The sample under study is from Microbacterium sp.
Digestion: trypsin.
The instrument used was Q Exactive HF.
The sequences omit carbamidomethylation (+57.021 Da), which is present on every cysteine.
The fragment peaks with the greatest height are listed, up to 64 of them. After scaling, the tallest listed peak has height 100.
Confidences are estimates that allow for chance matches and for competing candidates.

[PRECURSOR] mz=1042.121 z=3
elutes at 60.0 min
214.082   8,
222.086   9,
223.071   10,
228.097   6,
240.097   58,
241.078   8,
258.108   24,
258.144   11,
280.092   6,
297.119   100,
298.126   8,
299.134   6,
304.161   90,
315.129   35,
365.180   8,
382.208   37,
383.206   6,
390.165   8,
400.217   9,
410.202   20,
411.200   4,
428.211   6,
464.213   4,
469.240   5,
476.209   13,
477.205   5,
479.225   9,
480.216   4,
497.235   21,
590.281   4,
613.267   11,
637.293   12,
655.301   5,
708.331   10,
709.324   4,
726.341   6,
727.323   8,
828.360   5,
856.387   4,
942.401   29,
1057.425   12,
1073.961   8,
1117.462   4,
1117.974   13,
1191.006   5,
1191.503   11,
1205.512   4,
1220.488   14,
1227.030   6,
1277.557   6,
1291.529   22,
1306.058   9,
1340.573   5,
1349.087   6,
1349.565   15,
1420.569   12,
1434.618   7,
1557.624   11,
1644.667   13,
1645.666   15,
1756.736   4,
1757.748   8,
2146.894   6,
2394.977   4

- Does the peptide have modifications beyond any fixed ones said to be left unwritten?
  No, none to report.

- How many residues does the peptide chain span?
  It has 28 residues.

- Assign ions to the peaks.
  b3-H2O 297.12
y2 304.16
b2-H2O 240.10
b3 315.13
y8 942.40
b2 258.11
y11 1291.53
b5-H2O 497.24
b4-H2O 410.20
y14 isotope 1645.67
y10 1220.49
y4 476.21
y14 1644.67
y12 1420.57
y9 1057.43
y5 613.27
y20(2+) isotope 1191.50
GLS internal 258.14
y13 1557.62
a4 400.22
y18(2+) 1073.96
y15 1757.75
b2-NH3 241.08
PYE internal 390.17
y18 2146.89
y24(2+) 1349.09
b4 428.21
b8-H2O 726.34
y7 828.36
y24-NH3(2+) 1340.57
y20(2+) 1191.01
b7-H2O 655.30
PYELS internal 590.28
y19(2+) 1117.46

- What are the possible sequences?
  EQGLSGTAFSPYELSHEAYDNTNHGDER
Confidence: 99%